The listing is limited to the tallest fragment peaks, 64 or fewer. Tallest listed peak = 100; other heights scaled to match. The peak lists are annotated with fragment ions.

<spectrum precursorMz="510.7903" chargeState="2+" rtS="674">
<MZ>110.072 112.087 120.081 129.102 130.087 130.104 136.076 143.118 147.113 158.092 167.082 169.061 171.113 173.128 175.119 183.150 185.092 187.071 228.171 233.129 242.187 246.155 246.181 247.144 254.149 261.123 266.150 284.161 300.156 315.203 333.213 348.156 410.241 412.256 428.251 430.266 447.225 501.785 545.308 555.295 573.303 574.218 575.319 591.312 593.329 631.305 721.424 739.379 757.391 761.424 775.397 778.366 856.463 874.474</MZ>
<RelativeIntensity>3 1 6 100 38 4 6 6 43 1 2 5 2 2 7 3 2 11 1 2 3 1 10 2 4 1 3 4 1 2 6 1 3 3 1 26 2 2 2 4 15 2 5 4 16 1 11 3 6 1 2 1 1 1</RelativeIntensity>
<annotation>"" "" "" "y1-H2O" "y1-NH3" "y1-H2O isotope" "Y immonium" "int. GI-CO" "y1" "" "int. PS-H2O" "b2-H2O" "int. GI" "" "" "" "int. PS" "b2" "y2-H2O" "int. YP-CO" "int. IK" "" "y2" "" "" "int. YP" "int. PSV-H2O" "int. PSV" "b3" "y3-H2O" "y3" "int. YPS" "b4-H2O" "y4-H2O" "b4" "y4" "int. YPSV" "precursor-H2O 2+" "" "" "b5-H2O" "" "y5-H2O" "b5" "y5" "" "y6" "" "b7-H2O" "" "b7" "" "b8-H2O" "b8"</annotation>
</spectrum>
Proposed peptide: EGIKYPSVK (0.99)
Modifications: none | Calculated monoisotopic mass: 1019.5651 Da | Precursor mass error: +0.9 ppm | Precursor neutral mass: 1019.566 Da

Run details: The sample was digested using trypsin. For these measurements the instrument was Q Exactive.